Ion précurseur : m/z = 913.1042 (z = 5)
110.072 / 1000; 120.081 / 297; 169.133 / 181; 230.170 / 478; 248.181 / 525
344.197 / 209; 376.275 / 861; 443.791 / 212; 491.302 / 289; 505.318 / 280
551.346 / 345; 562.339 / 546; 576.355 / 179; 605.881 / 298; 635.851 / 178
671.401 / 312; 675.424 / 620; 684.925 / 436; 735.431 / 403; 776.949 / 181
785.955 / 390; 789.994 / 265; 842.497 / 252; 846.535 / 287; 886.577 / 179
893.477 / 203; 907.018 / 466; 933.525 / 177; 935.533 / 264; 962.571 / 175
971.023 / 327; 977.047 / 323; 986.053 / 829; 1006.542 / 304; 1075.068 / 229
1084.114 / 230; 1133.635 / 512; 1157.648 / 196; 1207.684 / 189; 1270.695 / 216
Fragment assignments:
  376.275 y_1
  491.302 y_2
  562.339 y_3
  675.424 y_4
  962.571 y_7
  1133.635 y_9
  1270.695 y_10
  635.851 y_10²⁺
  971.023 y_17²⁺
  1006.542 y_18²⁺
  1075.068 y_19²⁺
  886.577 b_4
  443.791 b_4²⁺
  605.881 b_7²⁺
  671.401 b_8²⁺
  735.431 b_9²⁺
  785.955 b_10²⁺
  842.497 b_11²⁺
  907.018 b_12²⁺
  935.533 b_13²⁺
  986.053 b_14²⁺
  1084.114 b_16²⁺
  1157.648 b_17²⁺
  776.949 b_10-H2O²⁺
  977.047 b_14-H2O²⁺
  344.197 int(PVF)
  110.072 immonium H
  120.081 immonium F
  230.170 cleaved tag
Call: [+229.1629]-DAIK[+229.1629]PNLMQTLEGTPVFVHAGPFANIAHGNSSILADK[+229.1629]
Probability: 99%
PTMs: a TMT 6/10/11-plex tag on the N-terminus, a TMT 6/10/11-plex tag on K4 and a TMT 6/10/11-plex tag on K37 | Mass error: +1.6 ppm | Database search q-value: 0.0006 | Protein: C-1-tetrahydrofolate synthase, cytoplasmic (mthfd1b, A0A8C5A140) | Protein positions: 616-652 | Observed mass: 4560.485 Da | Stretches of unproven order: D1-K4, P5-L7, P15-V16, G21-A27, G29-N30, S31-I33

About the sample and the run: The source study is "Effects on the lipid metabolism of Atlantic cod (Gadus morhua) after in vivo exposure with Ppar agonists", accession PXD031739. In terms of species, the sample is from Gadus morhua. Sample conditions: material: liver. The proteins had been digested by trypsin. Instrument used: Q Exactive. Fragmentation used: HCD.